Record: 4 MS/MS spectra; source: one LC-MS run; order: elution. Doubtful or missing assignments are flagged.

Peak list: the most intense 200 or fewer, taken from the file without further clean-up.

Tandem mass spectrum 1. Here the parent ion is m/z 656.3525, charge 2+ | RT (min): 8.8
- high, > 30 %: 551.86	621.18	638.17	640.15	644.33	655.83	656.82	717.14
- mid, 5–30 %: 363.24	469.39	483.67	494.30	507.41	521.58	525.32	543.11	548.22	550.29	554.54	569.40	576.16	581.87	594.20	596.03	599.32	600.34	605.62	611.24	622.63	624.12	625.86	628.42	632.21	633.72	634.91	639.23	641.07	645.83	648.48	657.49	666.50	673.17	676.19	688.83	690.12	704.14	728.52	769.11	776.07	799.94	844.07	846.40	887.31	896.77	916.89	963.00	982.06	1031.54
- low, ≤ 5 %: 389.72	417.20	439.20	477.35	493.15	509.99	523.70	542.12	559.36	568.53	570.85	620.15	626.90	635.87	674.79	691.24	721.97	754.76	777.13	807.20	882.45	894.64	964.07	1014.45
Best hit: no peptide assigned
Measured neutral mass: 1310.690 Da

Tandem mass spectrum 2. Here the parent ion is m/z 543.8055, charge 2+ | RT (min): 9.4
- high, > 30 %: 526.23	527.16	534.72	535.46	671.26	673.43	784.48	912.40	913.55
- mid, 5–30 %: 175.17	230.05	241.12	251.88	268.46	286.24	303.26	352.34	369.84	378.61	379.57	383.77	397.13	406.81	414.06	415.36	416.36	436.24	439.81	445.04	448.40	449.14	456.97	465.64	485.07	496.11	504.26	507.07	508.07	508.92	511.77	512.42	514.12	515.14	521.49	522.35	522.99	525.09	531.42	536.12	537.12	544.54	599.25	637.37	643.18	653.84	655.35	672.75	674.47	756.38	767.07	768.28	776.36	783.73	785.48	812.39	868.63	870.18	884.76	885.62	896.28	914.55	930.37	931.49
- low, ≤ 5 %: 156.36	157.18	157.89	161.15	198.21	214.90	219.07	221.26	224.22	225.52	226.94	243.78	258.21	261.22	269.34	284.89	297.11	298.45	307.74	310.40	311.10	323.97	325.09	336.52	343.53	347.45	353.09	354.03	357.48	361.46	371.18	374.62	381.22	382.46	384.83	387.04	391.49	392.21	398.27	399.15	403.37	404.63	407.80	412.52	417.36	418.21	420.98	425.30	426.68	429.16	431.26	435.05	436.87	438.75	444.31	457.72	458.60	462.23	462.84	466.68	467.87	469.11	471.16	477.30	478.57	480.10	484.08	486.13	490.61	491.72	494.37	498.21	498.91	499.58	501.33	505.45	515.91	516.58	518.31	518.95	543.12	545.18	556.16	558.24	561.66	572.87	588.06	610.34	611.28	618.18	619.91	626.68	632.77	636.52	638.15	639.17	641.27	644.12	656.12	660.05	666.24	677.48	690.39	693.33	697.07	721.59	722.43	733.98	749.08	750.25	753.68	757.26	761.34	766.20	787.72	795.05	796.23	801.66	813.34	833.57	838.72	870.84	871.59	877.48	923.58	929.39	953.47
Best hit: GVTREQIQR
ID confidence: 0.95
Elemental formula: C44H79N17O15
Source protein: Elongation factor Tu (tuf, A0A2T5IP87)
Residues: 282-290
Measured neutral mass: 1085.596 Da
Explained peaks:
mz,ion
912.40,b8
784.48,b7
534.72,parent-H2O 2+
673.43,y5
671.26,b6
175.17,y1
414.06,b4
303.26,y2
812.39,y6-NH3
930.37,y7
674.47,y5 iso1
416.36,y3
456.97,b8 2+ or y7-H2O 2+
785.48,b7 iso1
415.36,y6 2+
230.05,a3
931.49,y7 iso1
417.36,y3 iso1
258.21,b3
813.34,y6-NH3 iso1

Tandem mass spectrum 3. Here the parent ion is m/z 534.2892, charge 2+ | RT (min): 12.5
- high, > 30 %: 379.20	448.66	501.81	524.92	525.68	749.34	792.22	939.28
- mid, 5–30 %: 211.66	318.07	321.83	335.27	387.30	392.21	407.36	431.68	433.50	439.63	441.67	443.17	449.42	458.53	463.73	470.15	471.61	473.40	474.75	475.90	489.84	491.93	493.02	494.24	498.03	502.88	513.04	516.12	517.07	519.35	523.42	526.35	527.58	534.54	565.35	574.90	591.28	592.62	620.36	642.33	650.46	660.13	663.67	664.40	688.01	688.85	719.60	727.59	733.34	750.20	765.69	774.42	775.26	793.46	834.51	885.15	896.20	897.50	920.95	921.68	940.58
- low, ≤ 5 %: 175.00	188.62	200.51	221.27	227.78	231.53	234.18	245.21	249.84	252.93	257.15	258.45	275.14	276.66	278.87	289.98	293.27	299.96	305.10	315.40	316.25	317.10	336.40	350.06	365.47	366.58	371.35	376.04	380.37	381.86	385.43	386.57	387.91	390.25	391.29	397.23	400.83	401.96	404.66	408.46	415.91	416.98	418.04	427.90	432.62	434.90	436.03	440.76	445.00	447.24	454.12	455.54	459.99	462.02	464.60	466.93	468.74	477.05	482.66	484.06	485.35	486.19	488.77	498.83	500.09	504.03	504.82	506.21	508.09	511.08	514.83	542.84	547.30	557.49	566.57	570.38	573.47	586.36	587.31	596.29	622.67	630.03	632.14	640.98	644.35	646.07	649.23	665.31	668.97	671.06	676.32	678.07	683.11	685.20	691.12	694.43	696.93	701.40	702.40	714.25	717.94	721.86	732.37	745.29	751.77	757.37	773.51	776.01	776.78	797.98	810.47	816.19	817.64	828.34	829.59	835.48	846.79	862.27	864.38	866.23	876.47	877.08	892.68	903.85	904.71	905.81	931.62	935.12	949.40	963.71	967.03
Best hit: KFQVTETSK
ID confidence: 0.80
Also possible: other 0.20
Measured neutral mass: 1066.564 Da
Explained peaks:
mz,ion
939.28,y8
524.92,parent-H2O 2+
792.22,y7
775.26,y7-NH3
664.40,y6
565.35,y5
335.27,y3
733.34,b6
665.31,y6 iso1

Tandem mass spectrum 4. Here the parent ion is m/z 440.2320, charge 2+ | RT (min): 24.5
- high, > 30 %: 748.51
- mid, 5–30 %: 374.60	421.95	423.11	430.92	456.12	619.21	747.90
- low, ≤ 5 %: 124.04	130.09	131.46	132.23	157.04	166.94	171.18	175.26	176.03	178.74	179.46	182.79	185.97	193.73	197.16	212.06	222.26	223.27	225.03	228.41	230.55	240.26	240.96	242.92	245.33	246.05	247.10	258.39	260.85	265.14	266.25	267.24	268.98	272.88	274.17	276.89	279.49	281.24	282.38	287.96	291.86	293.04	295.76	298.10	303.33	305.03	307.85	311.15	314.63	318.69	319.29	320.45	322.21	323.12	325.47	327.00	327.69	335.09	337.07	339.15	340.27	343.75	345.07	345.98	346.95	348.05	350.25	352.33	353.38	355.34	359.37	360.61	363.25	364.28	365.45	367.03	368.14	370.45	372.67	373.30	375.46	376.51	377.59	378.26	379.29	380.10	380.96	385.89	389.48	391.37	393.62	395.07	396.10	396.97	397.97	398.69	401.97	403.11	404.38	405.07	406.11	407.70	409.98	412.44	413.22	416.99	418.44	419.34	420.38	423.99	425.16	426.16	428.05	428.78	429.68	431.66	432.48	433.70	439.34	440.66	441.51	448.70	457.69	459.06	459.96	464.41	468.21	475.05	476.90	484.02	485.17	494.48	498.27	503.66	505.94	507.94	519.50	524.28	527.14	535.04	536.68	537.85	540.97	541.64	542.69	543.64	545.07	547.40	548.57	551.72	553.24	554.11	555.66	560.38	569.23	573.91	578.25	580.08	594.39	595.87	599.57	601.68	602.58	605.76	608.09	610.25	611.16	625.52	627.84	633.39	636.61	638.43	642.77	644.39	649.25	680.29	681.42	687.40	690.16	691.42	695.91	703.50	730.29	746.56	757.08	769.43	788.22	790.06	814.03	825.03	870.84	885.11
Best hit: RAVEYEI
ID confidence: 0.60
Also possible: other 0.40
Measured neutral mass: 878.449 Da
Explained peaks:
mz,ion
748.51,b6
430.92,parent-H2O 2+
619.21,b5
374.60,b6 2+
456.12,b4
260.85,y2
327.00,b3
132.23,y1
553.24,y4
242.92,y2-H2O
554.11,y4 iso1

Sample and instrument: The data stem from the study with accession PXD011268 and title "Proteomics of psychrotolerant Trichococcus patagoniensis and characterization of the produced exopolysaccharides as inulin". The biological material was derived from Trichococcus patagoniensis. Cells lysed by French press; 40 µg protein run briefly on SDS gel, Coomassie stained, reduced and carbamidomethylated, cut into 4 slices, in-gel trypsin digestion; nanoLC–LTQ-Orbitrap XL MS/MS. Sample conditions: strain: DSM 18806T; material: cells; treatment: growth at 30 °C; extract: French press lysate, in-gel tryptic digest; fraction: gel slice d. Peptides were generated by digestion with trypsin. Dissociation method: CID. Fragment masses are of low resolution, good to about 0.5 m/z.